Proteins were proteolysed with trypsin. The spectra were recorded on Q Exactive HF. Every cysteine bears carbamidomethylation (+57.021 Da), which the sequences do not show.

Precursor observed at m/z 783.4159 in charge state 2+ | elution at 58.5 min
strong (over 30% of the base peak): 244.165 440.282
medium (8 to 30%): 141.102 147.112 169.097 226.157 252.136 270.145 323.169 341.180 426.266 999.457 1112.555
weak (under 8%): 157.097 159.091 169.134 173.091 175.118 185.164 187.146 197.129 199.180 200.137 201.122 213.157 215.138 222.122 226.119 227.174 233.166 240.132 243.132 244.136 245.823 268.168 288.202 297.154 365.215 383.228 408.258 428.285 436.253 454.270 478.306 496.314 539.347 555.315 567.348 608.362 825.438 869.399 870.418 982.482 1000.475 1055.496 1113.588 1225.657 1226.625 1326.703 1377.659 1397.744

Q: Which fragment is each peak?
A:
- y2, 244.17
- y4, 440.28
- b2, 169.10
- int(PAT-H2O), 252.14
- a2, 141.10
- y9, 1112.56
- y1, 147.11
- y2-H2O, 226.16
- int(PAT), 270.15
- b4-H2O, 323.17
- b4, 341.18
- y10, 1225.66
- b3, 240.13
- int(TL), 215.14
- imm. W, 159.09
- int(PV-CO), 169.13
- int(PV), 197.13
- int(PATLL), 496.31
- int(PATL), 383.23
- b5-H2O, 436.25
- y11, 1326.70
- b5, 454.27
- int(LL-CO), 199.18
- y5, 555.32
- b8, 825.44
- int(LL), 227.17
- int(TL-CO), 187.15
- int(LE), 243.13
- b3-H2O, 222.12
- int(AT), 173.09
- y12, 1397.74
- b6, 567.35

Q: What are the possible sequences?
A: APATLLEEWDPVPK
Confidence: firm
Not ruled out: none in contention

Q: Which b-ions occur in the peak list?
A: b2, b3, b4, b5, b6 and b8.

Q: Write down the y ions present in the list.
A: y1, y2, y4, y5, y9, y10, y11 and y12.